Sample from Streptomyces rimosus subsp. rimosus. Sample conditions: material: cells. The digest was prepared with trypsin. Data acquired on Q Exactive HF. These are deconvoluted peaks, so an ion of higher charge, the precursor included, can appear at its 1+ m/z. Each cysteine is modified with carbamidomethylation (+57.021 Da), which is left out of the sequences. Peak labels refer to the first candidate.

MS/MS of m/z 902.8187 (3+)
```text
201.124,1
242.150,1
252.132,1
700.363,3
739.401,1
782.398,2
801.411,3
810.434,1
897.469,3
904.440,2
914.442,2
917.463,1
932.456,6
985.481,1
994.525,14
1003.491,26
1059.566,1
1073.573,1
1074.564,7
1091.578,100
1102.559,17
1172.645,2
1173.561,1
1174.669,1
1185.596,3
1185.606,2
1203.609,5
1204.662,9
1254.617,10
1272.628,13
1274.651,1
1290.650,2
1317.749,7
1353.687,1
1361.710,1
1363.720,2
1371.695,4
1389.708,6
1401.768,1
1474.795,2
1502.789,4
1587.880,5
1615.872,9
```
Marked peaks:
| m/z | ion |
|---|---|
| 201.124 | internal VT |
| 700.363 | b6 |
| 739.401 | y6 |
| 801.411 | b7 |
| 810.434 | y7 |
| 897.469 | y8 |
| 914.442 | b8-H2O |
| 932.456 | b8 |
| 985.481 | b9-H2O |
| 994.525 | y9 |
| 1003.491 | b9 |
| 1073.573 | y10-H2O |
| 1074.564 | a10 |
| 1091.578 | y10 |
| 1102.559 | b10 |
| 1185.596 | b11-H2O |
| 1203.609 | b11 |
| 1204.662 | y11 |
| 1272.628 | b12-H2O |
| 1290.650 | b12 |
| 1317.749 | y12 |
| 1361.710 | a13 |
| 1371.695 | b13-H2O |
| 1389.708 | b13 |
| 1474.795 | a14 |
| 1502.789 | b14 |
| 1587.880 | y15-NH3 |
| 1615.872 | b15 |
Suggested sequence: TRDEVVTMAVTSVLIPPSAAGHWLR (99%)
Calculated monoisotopic mass: 2705.4323 Da; Precursor mass error: +0.7 ppm; Intensity explained: 89%; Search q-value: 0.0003; Protein match: Glycosyl transferase family 2 (SRIMR7_08420, A0ABY3YVV1); Order not shown by the fragments: T1-V6, A20-R25